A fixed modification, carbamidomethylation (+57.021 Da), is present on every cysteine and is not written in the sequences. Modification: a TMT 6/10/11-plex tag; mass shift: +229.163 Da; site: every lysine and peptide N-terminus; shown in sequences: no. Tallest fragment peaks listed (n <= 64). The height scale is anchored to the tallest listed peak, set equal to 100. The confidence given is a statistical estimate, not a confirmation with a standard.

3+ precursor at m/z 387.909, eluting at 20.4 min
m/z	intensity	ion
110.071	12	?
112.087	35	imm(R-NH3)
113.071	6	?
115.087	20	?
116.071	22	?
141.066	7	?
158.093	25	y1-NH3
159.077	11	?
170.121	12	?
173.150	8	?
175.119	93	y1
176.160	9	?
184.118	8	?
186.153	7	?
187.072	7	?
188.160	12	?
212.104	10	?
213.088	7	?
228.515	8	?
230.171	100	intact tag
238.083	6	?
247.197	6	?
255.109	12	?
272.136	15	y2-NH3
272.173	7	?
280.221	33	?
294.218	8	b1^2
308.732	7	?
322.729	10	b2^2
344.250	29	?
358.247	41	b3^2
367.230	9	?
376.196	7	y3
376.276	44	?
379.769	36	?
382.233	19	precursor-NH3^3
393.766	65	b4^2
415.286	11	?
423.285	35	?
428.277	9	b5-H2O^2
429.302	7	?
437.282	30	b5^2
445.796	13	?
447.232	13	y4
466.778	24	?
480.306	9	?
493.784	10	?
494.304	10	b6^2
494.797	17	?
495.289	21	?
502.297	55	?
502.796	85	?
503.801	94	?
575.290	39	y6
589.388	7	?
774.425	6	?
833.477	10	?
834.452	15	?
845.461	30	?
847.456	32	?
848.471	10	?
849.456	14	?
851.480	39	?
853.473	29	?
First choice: KGAASNR
Confidence in the match: confident
Formula: C43[13C]8H90N14[15N]2O14 | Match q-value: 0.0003 | Neutral mass: 1160.705 Da | Order not shown by the fragments: none

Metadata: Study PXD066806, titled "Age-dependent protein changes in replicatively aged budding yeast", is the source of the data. This sample is of Saccharomyces cerevisiae origin. The protease here was trypsin. Instrument of acquisition: Q Exactive.